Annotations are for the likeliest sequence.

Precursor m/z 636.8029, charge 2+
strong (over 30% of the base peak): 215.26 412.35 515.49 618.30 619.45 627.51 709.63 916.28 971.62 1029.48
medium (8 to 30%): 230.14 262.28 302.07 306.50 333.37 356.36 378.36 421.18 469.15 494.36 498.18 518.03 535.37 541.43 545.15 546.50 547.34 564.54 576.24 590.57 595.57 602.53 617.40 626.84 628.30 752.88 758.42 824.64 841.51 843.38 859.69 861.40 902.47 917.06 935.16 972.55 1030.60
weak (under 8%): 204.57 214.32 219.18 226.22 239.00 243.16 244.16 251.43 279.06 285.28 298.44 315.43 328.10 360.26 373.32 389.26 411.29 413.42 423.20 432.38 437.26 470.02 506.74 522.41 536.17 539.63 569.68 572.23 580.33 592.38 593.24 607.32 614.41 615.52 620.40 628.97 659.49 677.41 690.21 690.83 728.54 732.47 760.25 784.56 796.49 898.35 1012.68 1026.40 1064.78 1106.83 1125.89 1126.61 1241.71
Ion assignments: 315.43 is y3 +APK | 412.35 is y4 +P | 541.43 is y5 +E | 709.63 is y7 +AP | 824.64 is y8 +D | 971.62 is y9 +F | 302.07 is b2 +WD | 732.47 is b6 | 861.40 is b7 +E | 1029.48 is b9 +PA | 1126.61 is b10 +P | 226.22 is y2-18 | 617.40 is b5-18 | 843.38 is b7-18 | 421.18 is a3 | 627.51 is prec-18^2+ | 413.42 is y4 M+1 | 972.55 is y9 M+1 | 1030.60 is b9 M+1
Rank 1: WDFDAPEPAPK
Probability correct: 99%
Alternatives: none close
Formula: C60H81N13O18
Backbone bonds with an ion: 8 of 10
Protein match: Glycoside hydrolase family 88 protein (M408DRAFT_328298, A0A0C2WVR4)
Protein positions: 378-388
Measured neutral mass: 1271.591 Da
Order not fixed by the main ion series: W1-D2, A5-P6

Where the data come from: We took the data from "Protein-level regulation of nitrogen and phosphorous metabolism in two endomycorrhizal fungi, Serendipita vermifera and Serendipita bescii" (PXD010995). In terms of species, the sample is from Serendipita vermifera MAFF 305830. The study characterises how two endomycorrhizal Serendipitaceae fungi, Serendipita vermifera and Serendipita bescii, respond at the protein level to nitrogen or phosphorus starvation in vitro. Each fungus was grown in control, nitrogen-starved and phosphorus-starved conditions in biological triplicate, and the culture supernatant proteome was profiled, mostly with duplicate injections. The enzyme used for digestion was trypsin. Fragment masses are of low resolution, good to about 0.5 m/z.